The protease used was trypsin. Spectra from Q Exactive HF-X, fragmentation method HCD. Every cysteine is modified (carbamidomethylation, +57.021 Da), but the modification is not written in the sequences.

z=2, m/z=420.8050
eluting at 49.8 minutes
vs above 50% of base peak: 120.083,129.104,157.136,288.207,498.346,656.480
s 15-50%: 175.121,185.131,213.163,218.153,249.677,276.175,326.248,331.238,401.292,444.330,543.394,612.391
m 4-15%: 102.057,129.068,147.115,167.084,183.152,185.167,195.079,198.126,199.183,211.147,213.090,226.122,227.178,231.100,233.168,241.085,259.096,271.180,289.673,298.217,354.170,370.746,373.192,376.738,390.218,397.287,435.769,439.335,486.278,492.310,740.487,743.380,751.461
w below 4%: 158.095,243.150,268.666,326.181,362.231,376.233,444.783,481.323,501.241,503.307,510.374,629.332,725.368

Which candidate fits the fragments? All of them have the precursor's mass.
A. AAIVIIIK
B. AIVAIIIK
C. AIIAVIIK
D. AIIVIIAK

Result: D, AIIVIIAK. b and y ions with a match: 1 for A, 3 for B, 5 for C and 9 for D.

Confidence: 99%
Explained peaks:
y1-H2O	129.10
y1	147.12
a2	157.14
b2	185.13
y2	218.15
b3	298.22
internal IIV	326.25
y3	331.24
b4	397.29
internal IIVI	439.34
b5	510.37
y5	543.39
y6	656.48
Another precursor seems to contribute: EELFKNPLLR (3+), giving y1 175.12, b2 259.10, y2 288.21, y3 401.29, y4 498.35, y5 612.39, y6 740.49